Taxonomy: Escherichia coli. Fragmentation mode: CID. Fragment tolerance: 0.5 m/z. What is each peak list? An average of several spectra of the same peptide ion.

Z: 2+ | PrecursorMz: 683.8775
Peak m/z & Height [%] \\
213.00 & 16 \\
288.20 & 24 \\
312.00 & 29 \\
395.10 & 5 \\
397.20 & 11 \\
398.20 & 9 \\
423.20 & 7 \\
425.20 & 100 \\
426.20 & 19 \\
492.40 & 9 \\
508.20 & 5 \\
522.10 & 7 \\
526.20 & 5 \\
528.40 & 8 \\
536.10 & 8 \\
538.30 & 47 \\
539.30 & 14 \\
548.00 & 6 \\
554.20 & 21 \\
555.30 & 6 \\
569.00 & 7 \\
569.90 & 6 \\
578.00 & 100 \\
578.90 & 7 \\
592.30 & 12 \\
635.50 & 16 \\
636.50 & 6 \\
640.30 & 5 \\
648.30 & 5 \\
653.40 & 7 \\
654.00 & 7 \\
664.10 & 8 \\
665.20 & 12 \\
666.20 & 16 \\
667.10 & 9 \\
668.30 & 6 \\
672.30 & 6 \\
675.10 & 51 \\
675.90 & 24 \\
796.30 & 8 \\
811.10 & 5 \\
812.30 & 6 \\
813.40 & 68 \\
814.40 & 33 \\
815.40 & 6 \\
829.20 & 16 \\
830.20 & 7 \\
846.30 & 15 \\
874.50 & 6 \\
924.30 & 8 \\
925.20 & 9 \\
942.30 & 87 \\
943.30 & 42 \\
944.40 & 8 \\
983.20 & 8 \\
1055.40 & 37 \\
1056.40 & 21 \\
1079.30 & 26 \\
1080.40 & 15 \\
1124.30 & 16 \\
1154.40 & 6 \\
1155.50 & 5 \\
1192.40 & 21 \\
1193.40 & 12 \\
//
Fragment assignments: y2 288.20; y4 538.30; y6 813.40; y8 1055.40; y8 2+ 528.40; y9 2+ 578.00; y10 2+ 635.50; b2 213.00; b3 312.00; b5 554.20; b7 829.20; b9 1079.30; b10 1192.40; y6-NH3 796.30; b5-H2O 536.10; b6-H2O 664.10; b6-NH3 665.20; b7-NH3 812.30; a4 397.20; a5 526.20; y3 or b4 425.20; y7 or b8 942.30; parent-H2O 2+ 675.10; y4 M+1 539.30; b5 M+1 555.30; y6 M+1 814.40; b7 M+1 830.20; y8 M+1 1056.40; b9 M+1 1080.40; b10 M+1 1193.40
Proposed peptide: PDVLEQFIHLR
Estimated probability: 99%
Modified residues: none
Formula: C63H99N17O17
Theoretical neutral mass: 1365.7405 Da
Bonds covered: 7 of 10
Protein match: ATP synthase subunit delta (atpH, P0ABA4)
Protein's organism: Escherichia coli
Stretches of unproven order: L4-E5, Q6-F7, I8-H9